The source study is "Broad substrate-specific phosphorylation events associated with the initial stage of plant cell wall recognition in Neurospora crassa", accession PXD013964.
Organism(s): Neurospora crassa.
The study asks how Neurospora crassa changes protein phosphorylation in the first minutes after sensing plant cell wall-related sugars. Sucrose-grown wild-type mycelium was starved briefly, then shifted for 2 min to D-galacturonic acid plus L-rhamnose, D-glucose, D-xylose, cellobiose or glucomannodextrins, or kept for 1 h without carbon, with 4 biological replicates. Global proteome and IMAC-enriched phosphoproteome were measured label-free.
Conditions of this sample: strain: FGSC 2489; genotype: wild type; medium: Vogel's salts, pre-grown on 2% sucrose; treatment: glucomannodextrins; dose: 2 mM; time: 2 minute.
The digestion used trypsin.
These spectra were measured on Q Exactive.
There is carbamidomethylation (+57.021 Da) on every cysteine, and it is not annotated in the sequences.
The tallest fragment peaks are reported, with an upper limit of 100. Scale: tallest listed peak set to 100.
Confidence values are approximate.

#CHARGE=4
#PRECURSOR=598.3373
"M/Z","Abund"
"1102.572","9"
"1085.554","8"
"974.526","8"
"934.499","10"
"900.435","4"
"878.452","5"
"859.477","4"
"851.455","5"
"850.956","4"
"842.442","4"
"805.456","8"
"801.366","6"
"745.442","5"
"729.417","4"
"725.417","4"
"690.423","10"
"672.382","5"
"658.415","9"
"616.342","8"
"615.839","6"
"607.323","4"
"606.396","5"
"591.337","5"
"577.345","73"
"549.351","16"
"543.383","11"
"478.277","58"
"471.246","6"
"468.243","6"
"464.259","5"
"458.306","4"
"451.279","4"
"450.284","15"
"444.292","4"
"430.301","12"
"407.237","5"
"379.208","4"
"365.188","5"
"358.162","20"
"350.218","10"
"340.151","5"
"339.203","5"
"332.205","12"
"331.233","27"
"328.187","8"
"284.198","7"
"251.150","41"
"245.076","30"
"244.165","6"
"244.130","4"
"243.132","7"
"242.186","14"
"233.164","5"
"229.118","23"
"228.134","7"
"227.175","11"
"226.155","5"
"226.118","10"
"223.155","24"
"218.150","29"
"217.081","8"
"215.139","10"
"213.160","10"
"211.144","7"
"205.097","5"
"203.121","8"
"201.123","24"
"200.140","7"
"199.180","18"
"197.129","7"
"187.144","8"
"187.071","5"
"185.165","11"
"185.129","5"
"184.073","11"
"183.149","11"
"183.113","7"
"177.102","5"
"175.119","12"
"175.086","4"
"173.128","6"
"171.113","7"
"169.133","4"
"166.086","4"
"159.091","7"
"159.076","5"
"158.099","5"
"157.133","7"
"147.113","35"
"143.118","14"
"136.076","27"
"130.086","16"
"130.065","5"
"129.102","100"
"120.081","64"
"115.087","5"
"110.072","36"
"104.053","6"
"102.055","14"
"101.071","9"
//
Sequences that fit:
1) HLVGAVLDELLKQDNSDLVLAK (near certain, 99%)
PTMs: none
Chemical formula: C106H180N28O34
Theoretical neutral mass: 2389.3217 Da
Precursor mass error: -0.7 ppm
Order not shown by the fragments: H1-L2
Matched peaks: {"101.071": "imm. Q", "102.055": "imm. E", "110.072": "imm. H", "129.102": "y1-18", "130.086": "y1-17", "143.118": "AV-28 internal", "147.113": "y1", "157.133": "LA-28 internal", "171.113": "AV internal", "185.129": "LA internal", "185.165": "LV-28 internal", "199.180": "LL-28 internal", "200.140": "y2-18", "201.123": "y2-17", "213.160": "LV internal", "215.139": "EL-28 internal", "217.081": "DE-28 internal", "218.150": "y2", "223.155": "a2", "227.175": "LL internal", "228.134": "VGA internal", "229.118": "LD internal", "242.186": "LK internal", "243.132": "EL internal", "245.076": "DE internal", "251.150": "b2", "284.198": "AVL internal", "328.187": "VLD internal", "331.233": "y3", "332.205": "b3-18", "340.151": "LDE-18 internal", "350.218": "b3", "358.162": "LDE internal", "407.237": "b4", "430.301": "y4", "450.284": "a5", "471.246": "LDEL internal", "478.277": "b5", "543.383": "y5", "549.351": "a6", "577.345": "b6", "607.323": "y11-17^2", "615.839": "y11^2", "616.342": "y11^2 13C", "658.415": "y6", "672.382": "y12^2", "690.423": "b7", "745.442": "y7", "805.456": "b8", "842.442": "y15-17^2", "850.956": "y15^2", "851.455": "y15^2 13C", "859.477": "y8", "934.499": "b9", "974.526": "y9", "1085.554": "y10-17", "1102.572": "y10"}